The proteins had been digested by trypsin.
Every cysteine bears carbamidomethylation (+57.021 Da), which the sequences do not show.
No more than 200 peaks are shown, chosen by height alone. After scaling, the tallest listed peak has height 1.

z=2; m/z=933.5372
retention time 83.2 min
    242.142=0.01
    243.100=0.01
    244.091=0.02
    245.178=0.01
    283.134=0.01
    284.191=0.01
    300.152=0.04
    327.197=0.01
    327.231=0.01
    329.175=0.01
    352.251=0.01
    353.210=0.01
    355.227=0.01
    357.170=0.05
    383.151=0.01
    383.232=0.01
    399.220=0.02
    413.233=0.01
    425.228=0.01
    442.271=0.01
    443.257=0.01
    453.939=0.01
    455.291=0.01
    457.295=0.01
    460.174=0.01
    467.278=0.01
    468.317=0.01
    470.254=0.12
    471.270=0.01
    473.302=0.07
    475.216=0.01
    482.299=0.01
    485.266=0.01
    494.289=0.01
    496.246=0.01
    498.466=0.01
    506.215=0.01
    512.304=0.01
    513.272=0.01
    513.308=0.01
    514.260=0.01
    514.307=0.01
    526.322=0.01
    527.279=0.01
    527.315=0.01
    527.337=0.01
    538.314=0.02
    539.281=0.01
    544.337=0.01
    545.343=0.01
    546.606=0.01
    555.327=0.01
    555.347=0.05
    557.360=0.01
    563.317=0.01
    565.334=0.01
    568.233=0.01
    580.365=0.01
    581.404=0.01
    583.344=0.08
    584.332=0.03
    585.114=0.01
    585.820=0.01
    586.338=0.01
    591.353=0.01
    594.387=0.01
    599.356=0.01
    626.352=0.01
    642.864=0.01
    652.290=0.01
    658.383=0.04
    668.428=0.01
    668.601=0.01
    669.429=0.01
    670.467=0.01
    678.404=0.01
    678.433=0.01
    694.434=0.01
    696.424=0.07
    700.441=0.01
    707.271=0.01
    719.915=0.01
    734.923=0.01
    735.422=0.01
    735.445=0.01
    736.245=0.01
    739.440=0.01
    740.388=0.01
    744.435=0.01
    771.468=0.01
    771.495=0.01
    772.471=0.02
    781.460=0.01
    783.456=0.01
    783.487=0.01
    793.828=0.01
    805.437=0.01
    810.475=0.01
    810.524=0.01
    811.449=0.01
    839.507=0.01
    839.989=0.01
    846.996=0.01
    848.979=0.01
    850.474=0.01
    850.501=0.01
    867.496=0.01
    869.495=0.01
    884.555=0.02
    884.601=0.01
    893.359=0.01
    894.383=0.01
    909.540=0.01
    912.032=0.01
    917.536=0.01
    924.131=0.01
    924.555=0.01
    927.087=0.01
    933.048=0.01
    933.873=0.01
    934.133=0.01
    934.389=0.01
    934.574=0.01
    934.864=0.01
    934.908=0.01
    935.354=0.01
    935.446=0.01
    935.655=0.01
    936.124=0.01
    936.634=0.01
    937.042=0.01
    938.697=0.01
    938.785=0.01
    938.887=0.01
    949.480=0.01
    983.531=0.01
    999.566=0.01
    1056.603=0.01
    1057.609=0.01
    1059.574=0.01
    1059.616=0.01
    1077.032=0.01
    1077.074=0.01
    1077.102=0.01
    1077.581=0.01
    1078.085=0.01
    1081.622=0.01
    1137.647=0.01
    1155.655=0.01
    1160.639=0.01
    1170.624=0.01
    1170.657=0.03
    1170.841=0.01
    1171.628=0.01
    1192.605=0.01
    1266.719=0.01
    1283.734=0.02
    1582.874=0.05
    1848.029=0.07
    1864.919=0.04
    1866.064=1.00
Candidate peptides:
1) GIIDAILNGDILNAPTKK (confidence 99%)
Mods: none; Bond coverage: 12 of 17; Neutral mass: 1865.060 Da
Peak identities: 1866.064 precursor | 470.254 b5 | 583.344 b6 | 473.302 y4 | 696.424 b7 | 555.347 a6 | 1582.874 y15 | 658.383 y6 | 300.152 int. IDA | 1170.657 y11 | 1283.734 y12 | 884.555 y8 | 399.220 b4 | 1056.603 y10 | 544.337 y5 | 810.475 b8 | 771.468 y7 | 284.191 b3 | 527.315 y5-NH3 | 668.428 a7 | 585.820 y11++ | 867.496 b9 | 669.429 a7 iso1 | 999.566 y9 | 850.474 b9-NH3 | 565.334 b6-H2O | 455.291 y4-H2O | 1266.719 y12-NH3 | 1057.609 y10 iso1 | 678.404 b7-H2O | 526.322 y5-H2O